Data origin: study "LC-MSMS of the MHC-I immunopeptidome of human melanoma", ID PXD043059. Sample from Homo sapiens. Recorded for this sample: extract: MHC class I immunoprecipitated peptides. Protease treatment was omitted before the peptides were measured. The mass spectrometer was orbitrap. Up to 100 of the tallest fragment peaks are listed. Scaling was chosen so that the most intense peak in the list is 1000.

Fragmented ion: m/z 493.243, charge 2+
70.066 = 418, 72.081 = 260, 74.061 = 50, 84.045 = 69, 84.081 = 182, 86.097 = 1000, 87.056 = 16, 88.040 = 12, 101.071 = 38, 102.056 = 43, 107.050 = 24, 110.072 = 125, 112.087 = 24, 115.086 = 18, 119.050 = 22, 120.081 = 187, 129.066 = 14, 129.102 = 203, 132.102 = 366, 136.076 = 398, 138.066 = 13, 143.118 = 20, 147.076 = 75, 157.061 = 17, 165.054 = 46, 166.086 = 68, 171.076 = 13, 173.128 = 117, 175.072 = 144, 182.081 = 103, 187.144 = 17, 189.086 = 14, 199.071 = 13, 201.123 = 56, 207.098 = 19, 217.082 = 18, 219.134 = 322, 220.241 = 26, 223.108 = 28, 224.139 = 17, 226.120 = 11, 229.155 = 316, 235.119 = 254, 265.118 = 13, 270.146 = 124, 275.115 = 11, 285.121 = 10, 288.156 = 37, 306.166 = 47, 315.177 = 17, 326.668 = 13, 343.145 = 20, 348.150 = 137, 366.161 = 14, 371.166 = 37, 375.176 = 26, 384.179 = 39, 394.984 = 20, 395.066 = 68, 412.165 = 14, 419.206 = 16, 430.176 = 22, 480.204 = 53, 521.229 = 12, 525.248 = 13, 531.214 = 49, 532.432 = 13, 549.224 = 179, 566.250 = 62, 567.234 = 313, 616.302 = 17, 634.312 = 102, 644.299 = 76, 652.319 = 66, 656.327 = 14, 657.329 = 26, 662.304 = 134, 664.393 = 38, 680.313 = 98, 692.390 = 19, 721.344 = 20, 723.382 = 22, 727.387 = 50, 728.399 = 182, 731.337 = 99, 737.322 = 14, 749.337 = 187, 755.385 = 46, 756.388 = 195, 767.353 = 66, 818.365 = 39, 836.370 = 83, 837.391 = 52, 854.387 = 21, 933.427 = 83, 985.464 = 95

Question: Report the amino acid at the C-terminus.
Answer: Leucine or isoleucine, L/I.

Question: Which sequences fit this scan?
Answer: HPMNSISSL
Confidence: 99%

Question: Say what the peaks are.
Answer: 86.097 (imm L/I), 70.066 (imm P), 132.102 (y1), 219.134 (y2), 567.234 (b5), 235.119 (b2), 749.337 (b7-H2O), 549.224 (b5-H2O), 175.072 (int SS), 348.150 (b3-H2O), 662.304 (b6-H2O), 110.072 (imm H), 680.313 (b6), 836.370 (b8-H2O), 147.076 (int SS-CO), 652.319 (a6), 767.353 (b7), 201.123 (y2-H2O), 480.204 (b4), 306.166 (y3), 384.179 (b7++), 288.156 (y3-H2O), 375.176 (b7-H2O++), 430.176 (int PMNS), 854.387 (b8), 343.145 (int PMN), 157.061 (int SS-H2O), 87.056 (imm N), 366.161 (b3), 275.115 (b5-H2O++)

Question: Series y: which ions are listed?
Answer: y1, y2 and y3.

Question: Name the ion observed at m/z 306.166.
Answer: Peak m/z 306.166 -> y3: the last 3 residues (SSL), charge 1+.

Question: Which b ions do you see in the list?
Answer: b2, b3, b4, b5, b6, b7 and b8.

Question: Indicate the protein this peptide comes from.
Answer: Autism susceptibility gene 2 protein (AUTS2, Q8WXX7), residues 1032 to 1040.